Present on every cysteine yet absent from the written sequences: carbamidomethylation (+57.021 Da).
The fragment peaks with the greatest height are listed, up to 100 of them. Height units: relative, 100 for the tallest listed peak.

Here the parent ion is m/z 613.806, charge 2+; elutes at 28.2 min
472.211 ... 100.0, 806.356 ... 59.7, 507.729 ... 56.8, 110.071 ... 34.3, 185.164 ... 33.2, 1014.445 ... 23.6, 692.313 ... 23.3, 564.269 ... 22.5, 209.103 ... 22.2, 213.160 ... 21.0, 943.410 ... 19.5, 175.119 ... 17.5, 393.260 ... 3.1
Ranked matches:
#1 VLAHNCASAQR 99%
Modified residues: only the fixed ones
Monoisotopic mass: 1225.5986 Da
Explained intensity: 99%
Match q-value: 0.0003
Peak assignments: 110.071 (immonium H), 175.119 (y1), 185.164 (a2), 209.103 (internal-AH), 213.160 (b2), 472.211 (y8++), 507.729 (y9++), 564.269 (y10++), 692.313 (y6), 806.356 (y7), 943.410 (y8), 1014.445 (y9)

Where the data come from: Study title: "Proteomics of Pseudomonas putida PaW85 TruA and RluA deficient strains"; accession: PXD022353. The material is from Pseudomonas putida KT2440. Experimental condition: strain: PaW85 (KT2440 isogenic); material: whole cells; genotype: rluA deletion; medium: M9 glucose + casamino acids; time: mid-log phase. Digested with trypsin. Instrument | LTQ Orbitrap XL.